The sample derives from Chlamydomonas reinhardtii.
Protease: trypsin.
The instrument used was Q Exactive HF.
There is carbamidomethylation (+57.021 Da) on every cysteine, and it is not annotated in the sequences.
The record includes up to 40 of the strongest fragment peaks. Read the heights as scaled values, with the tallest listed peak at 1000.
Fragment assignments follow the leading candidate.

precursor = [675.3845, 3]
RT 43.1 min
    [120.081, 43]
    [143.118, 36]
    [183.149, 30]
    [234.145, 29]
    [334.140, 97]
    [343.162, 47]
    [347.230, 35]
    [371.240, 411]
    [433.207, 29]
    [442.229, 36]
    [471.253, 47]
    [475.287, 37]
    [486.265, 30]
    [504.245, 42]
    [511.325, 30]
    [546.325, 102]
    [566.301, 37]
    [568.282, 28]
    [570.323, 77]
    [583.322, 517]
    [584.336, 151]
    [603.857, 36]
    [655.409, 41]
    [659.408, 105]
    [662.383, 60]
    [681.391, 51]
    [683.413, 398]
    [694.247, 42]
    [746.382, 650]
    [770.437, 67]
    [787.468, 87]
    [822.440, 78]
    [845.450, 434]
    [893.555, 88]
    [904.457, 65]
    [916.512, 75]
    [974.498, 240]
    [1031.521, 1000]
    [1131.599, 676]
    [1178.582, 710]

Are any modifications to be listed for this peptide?
No reportable modification.

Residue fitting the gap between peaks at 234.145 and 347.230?
Delta = 113.085; match: leucine or isoleucine (L/I) (residue mass 113.084).

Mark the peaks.
234.145 is y2, 343.162 is int. DGAV, 347.230 is y3, 442.229 is int. EQLA, 475.287 is y4, 546.325 is y5, 566.301 is y11++, 584.336 is b6, 655.409 is a7, 659.408 is y6, 683.413 is b7, 770.437 is y15++, 787.468 is y7, 893.555 is b9, 916.512 is y8, 1131.599 is y11

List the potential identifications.
IKDGAVVPITGGEQLAQLSK [0.99]
Likely also present: AVFGEVYPDPVR, charge 2, m/z 674.85; its peaks: 371.240 is y3, 486.265 is y4, 504.245 is b5, 583.322 is y5, 746.382 is y6, 845.450 is y7, 974.498 is y8, 1031.521 is y9, 1178.582 is y10